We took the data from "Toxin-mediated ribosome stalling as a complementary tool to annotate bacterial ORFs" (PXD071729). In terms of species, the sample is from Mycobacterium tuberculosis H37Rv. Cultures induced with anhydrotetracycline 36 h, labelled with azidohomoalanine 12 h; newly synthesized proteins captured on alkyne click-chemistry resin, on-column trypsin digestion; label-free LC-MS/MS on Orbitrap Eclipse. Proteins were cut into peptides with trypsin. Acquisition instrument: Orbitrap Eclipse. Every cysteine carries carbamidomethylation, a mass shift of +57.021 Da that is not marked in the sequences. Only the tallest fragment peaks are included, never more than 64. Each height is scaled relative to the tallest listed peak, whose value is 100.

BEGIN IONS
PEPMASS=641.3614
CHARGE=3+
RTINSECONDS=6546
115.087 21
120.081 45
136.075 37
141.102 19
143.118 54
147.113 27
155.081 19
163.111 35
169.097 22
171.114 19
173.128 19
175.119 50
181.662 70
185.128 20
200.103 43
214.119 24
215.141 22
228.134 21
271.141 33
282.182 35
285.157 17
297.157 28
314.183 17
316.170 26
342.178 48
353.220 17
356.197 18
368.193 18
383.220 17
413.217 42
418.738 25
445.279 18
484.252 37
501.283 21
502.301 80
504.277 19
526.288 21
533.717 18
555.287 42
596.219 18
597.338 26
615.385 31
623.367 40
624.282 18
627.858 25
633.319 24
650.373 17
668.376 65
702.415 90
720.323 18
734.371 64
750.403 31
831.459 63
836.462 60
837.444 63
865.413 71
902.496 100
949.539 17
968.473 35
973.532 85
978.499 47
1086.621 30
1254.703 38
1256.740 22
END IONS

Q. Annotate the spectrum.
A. 141.10 -> internal PA-CO | 143.12 -> internal IG-CO | 147.11 -> y1 | 169.10 -> internal PA | 171.11 -> internal IG | 185.13 -> internal AL | 200.10 -> b3 | 214.12 -> internal AAA | 271.14 -> b4 | 282.18 -> internal ALP | 285.16 -> internal IGN | 314.18 -> a5 | 342.18 -> b5 | 353.22 -> internal AALP | 413.22 -> b6 | 445.28 -> y4 | 484.25 -> b7 | 502.30 -> y5 | 555.29 -> b8 | 615.39 -> y6 | 627.86 -> y13++ | 668.38 -> b9 | 702.42 -> y7 | 831.46 -> y8 | 836.46 -> b11 | 902.50 -> y9 | 949.54 -> b12 | 973.53 -> y10 | 1086.62 -> y11 | 1254.70 -> y13

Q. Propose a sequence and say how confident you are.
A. {"AGAAAAAALPALAAESIGNAIK": 0.99}

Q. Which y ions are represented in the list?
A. y1, y4, y5, y6, y7, y8, y9, y10, y11 and y13.

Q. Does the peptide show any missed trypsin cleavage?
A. No, none.